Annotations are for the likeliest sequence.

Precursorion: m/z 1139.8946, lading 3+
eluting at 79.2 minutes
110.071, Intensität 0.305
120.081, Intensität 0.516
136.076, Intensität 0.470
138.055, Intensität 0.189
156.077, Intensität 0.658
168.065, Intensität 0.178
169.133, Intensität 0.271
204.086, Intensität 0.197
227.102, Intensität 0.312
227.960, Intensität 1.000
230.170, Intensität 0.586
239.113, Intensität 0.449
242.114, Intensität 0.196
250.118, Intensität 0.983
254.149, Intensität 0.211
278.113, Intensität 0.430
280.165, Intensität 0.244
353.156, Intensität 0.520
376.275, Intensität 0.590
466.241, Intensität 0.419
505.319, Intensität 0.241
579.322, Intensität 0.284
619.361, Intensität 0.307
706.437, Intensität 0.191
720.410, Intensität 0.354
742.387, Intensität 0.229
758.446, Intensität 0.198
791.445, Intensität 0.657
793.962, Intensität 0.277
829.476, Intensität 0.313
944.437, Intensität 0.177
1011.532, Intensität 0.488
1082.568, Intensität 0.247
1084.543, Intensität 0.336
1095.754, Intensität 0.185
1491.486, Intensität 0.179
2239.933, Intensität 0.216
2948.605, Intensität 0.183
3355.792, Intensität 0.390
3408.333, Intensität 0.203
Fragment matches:
ion	m/z
y1	376.275
y2	505.319
y3	619.361
y4	720.410
y5	791.445
y7	1011.532
y8	1082.568
b2	239.113
b3	353.156
b4	466.241
b5	579.322
b6	742.387
b9	1084.543
int PVG	254.149
imm H	110.071
imm F	120.081
imm Y	136.076
intact tag	230.170
First choice: THNLIYIDNPVGTGFSFTENDAGYATNEK[+229.1629], 90%
Modifications: a TMT 6/10/11-plex tag on K29; Calculated monoisotopic mass: 3416.6364 Da; Precursor mass error: +7.5 ppm; Bond coverage: 13 of 28; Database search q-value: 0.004; Taxon: Drosophila melanogaster

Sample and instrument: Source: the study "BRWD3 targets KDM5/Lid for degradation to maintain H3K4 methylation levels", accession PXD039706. The specimen is from Drosophila melanogaster. Conditions of this sample: material: embryos; time: 18-24 h after egg laying; extract: anti-HA immunoprecipitation; mixed conditions: BRWD3-HA IP and Oregon-R control IP, 3 replicates each. The proteins were cleaved with trypsin. Measured on Orbitrap Fusion (HCD).